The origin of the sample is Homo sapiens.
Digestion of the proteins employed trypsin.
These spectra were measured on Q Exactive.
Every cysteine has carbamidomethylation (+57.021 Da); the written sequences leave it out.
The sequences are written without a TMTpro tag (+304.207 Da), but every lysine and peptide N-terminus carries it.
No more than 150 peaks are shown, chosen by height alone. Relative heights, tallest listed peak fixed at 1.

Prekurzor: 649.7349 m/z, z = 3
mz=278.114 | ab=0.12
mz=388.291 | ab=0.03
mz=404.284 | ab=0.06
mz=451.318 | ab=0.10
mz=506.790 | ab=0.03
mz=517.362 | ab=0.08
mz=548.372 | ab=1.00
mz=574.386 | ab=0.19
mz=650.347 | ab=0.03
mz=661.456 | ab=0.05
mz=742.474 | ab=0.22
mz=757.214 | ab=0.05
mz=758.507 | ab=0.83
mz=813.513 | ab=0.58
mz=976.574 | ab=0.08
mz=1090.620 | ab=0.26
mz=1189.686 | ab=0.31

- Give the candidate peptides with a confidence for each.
  1) VLGPAAYNVPLPK (prob. 99%)

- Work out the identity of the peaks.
  451.318 (y1 +K); 548.372 (y2 +P); 661.456 (y3 +L); 758.507 (y4 +P); 404.284 (b1 +V); 517.362 (b2 +L); 574.386 (b3 +G); 742.474 (b5 +PA); 813.513 (b6 +A); 976.574 (b7 +Y); 1090.620 (b8 +N); 1189.686 (b9 +V); 278.114 (int YN)

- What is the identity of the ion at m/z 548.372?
  The peak at m/z 548.372 is the ion y2, which here means the last 2 residues (PK), charge 1+.

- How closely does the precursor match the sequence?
  From the calculated m/z, 649.7356, an error of -1.1 ppm follows.

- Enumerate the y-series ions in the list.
  y1, y2, y3 and y4.

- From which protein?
  MICOS complex subunit MIC60 (IMMT, Q16891), residues 89 to 101.